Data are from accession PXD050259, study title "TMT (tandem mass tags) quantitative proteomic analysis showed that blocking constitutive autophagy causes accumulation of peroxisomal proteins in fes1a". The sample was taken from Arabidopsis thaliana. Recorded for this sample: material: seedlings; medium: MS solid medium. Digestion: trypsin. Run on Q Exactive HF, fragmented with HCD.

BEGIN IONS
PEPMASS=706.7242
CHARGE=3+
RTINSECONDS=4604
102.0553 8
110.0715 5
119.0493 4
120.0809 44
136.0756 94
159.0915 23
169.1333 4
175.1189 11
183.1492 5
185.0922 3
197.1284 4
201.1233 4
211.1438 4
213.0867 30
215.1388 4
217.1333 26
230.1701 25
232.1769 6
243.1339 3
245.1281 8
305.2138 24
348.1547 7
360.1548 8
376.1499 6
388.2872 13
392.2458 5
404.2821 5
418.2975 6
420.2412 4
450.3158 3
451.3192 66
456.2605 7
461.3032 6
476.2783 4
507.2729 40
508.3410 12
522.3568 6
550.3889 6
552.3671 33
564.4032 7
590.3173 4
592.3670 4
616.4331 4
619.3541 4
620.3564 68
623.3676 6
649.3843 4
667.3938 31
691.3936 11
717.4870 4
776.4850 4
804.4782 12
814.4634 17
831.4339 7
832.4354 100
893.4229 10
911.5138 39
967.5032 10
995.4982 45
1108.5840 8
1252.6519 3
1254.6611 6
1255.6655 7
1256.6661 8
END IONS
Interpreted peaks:
m/z 451.3192: y1 +K(+304.21)
m/z 552.3671: y2 +T
m/z 667.3938: y3 +D
m/z 814.4634: y4 +F
m/z 911.5138: y5 +P
m/z 456.2605: y5 2+
m/z 392.2458: b1 +(+304.21)-S
m/z 507.2729: b2 +D
m/z 620.3564: b3 +L
m/z 832.4354: b5 +PD
m/z 995.4982: b6 +Y
m/z 1108.5840: b7 +I
m/z 649.3843: y3-H2O
m/z 592.3670: a3
m/z 967.5032: a6
m/z 169.1333: int(VP-CO)
m/z 183.1492: int(LP-CO)
m/z 185.0922: int(PD-CO)
m/z 197.1284: int(VP)
m/z 211.1438: int(LP)
m/z 213.0867: int(PD)
m/z 217.1333: int(PF-CO)
m/z 245.1281: int(PF)
m/z 360.1548: int(PFD)
m/z 376.1499: int(PDY)
m/z 120.0809: immonium F
m/z 136.0756: immonium Y
m/z 305.2138: tag ion
Candidate sequences: {"(+304.21)-SDLPDYIVPFDTK(+304.21)": "99%"}
Chemical formula: C86[13C]14H154N16[15N]4O29
Precursor mass error: -1.6 ppm
Backbone bonds with an ion: 11 of 12
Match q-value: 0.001